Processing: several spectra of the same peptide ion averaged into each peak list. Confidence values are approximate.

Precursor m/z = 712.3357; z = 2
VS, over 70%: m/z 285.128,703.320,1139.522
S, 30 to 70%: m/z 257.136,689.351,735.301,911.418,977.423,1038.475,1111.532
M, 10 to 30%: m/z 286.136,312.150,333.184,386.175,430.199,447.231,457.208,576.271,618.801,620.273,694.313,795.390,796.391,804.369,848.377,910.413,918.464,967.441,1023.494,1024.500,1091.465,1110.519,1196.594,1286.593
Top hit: HFTAYDLENWK
Confidence: 0.99
Alternatives: nothing close
Calculated monoisotopic mass: 1422.6568 Da | Explained intensity: 68% | Cleavages seen: 9 of 10 | Residues the ladder does not order: W10-K11
Peaks accounted for: 333.18 = y2 | 447.23 = y3 | 576.27 = y4 | 689.35 = y5 | 804.37 = y6 | 967.44 = y7 | 1038.48 = y8 | 1139.52 = y9 | 1286.59 = y10 | 285.13 = b2 | 386.18 = b3 | 457.21 = b4 | 620.27 = b5 | 735.30 = b6 | 848.38 = b7 | 977.42 = b8 | 1091.47 = b9 | 430.20 = y3-NH3 | 257.14 = a2 | 703.32 = prec-H2O^2 | 286.14 = b2 isotope

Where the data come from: The sample originates from Zea mays. Fragmentation was done with CID.